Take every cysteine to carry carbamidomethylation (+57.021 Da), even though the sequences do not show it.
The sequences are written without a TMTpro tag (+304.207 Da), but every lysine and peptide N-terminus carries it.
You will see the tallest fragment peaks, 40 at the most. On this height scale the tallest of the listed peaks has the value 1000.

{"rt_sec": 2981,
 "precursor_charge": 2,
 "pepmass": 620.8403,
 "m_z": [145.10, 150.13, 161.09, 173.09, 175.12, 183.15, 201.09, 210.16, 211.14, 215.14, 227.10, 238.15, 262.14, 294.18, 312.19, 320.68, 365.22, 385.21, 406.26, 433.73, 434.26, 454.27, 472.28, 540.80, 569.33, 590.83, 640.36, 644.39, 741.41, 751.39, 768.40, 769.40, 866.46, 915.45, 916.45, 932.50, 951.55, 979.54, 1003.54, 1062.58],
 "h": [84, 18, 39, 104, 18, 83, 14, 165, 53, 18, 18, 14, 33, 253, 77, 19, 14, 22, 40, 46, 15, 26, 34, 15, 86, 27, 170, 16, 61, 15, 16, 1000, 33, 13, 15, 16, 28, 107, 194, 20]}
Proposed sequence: TYAEPLTAA
P(correct): 99%
Not ruled out: none found
Chemical formula: C50[13C]7H90N10[15N]2O18 | Intensity explained: 79% | Bonds covered: 7 of 8 | Observed mass: 1239.666 Da | Residues whose order the peaks leave open: none
Annotation:
| m/z | ion |
|---|---|
| 145.10 | int. TA-CO |
| 161.09 | y2 |
| 173.09 | int. TA |
| 183.15 | int. PL-CO |
| 201.09 | int. AE |
| 211.14 | int. PL |
| 215.14 | int. LT |
| 227.10 | int. EP |
| 262.14 | y3 |
| 294.18 | int. PLT-H2O |
| 312.19 | int. PLT |
| 406.26 | b1 |
| 454.27 | y5-H2O |
| 472.28 | y5 |
| 569.33 | b2 |
| 640.36 | b3 |
| 741.41 | a4 |
| 751.39 | b4-H2O |
| 769.40 | b4 |
| 866.46 | b5 |
| 951.55 | a6 |
| 979.54 | b6 |
| 1062.58 | b7-H2O |

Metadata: The sample under study is from Mus musculus. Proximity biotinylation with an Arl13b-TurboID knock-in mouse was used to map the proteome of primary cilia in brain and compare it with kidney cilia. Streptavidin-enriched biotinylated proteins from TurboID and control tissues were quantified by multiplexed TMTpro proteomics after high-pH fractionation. Sample details: extract: streptavidin-enriched biotinylated proteins; fraction: fraction 2. Proteolysis: trypsin. MS2 fragmentation method: HCD.